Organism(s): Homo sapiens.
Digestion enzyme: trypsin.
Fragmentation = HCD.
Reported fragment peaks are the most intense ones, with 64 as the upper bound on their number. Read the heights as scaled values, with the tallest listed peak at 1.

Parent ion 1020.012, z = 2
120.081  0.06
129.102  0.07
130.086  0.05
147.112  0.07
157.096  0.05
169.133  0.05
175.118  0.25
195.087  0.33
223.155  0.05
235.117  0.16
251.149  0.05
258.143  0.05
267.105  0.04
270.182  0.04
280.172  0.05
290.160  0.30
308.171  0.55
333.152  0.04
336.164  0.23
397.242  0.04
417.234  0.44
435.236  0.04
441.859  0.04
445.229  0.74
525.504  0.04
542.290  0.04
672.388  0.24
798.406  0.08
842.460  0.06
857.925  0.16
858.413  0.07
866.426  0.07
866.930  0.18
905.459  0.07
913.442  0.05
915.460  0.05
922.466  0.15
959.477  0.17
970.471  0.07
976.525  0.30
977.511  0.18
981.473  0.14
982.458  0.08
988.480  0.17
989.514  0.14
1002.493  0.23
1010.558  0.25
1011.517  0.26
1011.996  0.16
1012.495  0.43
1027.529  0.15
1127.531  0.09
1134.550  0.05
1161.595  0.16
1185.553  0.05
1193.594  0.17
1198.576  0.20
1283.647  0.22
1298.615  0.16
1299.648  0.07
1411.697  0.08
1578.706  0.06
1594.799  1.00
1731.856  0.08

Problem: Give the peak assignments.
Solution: y1 = 175.118; y6 = 913.442; y7 = 1012.495; y8 = 1127.531; y9 = 1198.576; y13 = 1594.799; y14 = 1731.856; y14^2 = 866.426; b2 = 195.087; b3 = 308.171; b4 = 445.229; b5 = 542.290; b10 = 1027.529; y14-17^2 = 857.925; b3-18 = 290.160; a3 = 280.172; a4 = 417.234; precursor-17^2 = 1011.517; int IH-28 = 223.155; int HP = 235.117; int IH = 251.149; int PSLV = 397.242; int IHPS = 435.236; imm(F) = 120.081

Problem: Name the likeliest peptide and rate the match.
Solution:
#1 HGIHPSLVADVHQYFYR (almost certain)

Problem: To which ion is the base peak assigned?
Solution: The signal at m/z 1594.799 is annotated y13: the last 13 residues (PSLVADVHQYFYR), charge 1+.